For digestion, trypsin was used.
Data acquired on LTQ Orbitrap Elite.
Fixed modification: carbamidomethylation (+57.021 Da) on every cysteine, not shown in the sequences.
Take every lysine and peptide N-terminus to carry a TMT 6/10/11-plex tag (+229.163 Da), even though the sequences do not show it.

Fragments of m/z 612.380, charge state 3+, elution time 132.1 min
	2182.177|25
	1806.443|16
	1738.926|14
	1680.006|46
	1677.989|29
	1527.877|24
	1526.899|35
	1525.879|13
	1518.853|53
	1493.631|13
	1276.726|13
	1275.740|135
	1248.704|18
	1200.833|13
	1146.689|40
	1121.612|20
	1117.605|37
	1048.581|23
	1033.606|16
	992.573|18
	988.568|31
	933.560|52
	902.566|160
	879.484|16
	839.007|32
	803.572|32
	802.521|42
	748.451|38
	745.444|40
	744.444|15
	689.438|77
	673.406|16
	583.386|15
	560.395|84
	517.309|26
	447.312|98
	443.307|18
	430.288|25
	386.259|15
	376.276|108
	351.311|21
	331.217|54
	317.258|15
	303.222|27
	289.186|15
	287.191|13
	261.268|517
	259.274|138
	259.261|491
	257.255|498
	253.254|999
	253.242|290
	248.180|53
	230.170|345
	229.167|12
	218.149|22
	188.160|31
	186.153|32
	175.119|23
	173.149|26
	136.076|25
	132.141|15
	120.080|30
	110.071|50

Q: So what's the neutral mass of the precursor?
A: Take the m/z, subtract 1.00728, multiply what remains by 3, and you get 1834.118 Da.

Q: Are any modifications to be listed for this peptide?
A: No, nothing to report.

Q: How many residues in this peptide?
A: 10 amino acid residues.

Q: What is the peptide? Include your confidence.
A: TVKDMLELAK
Probability: 0.99

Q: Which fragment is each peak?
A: [(230.170, "cleaved tag"), (303.222, "a1"), (331.217, "b1"), (376.276, "y1"), (430.288, "b2"), (447.312, "y2"), (517.309, "b5 2+"), (560.395, "y3"), (689.438, "y4"), (744.444, "y9-NH3 2+"), (802.521, "y5"), (902.566, "b4"), (933.560, "y6"), (1033.606, "b5"), (1048.581, "y7"), (1146.689, "b6"), (1275.740, "b7")]

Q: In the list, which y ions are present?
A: y1, y2, y3, y4, y5, y6 and y7.

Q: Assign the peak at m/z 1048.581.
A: Identity of m/z 1048.581: y7 - the last 7 residues (DMLELAK), charge 1+.

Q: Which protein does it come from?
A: 26S proteasome non-ATPase regulatory subunit 14 (MGAL_10B027630, A0A8B6D262), residues 260 to 269.